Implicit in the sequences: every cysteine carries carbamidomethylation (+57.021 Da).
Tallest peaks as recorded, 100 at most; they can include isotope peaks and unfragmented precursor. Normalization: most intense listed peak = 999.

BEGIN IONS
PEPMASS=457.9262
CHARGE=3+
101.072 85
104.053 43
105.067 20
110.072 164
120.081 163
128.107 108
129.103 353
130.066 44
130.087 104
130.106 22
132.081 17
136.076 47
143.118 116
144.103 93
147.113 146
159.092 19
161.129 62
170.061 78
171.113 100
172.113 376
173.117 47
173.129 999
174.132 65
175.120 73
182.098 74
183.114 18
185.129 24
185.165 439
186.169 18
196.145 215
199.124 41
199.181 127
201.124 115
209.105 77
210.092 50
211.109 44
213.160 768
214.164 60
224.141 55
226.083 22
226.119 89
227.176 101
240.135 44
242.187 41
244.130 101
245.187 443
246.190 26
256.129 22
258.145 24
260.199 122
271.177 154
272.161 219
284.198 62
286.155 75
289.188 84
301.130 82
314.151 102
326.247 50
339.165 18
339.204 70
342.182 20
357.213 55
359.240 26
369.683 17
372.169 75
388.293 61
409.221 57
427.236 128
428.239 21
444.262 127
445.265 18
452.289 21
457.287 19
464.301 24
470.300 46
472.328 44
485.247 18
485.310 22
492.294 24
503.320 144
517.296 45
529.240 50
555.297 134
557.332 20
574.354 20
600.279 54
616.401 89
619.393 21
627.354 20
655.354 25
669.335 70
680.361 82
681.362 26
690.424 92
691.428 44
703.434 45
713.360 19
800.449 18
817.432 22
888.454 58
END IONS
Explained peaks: -
Interpretation: no reliable match
Neutral mass: 1370.757 Da

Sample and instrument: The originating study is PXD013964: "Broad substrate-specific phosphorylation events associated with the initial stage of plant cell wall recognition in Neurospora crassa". organism=Neurospora crassa. Conditions of this sample: strain: FGSC 2489; genotype: wild type; medium: Vogel's salts, pre-grown on 2% sucrose; treatment: cellobiose; dose: 0.5%; time: 2 minute. Proteins were digested with trypsin. The mass spectrometer used for acquisition was Q Exactive.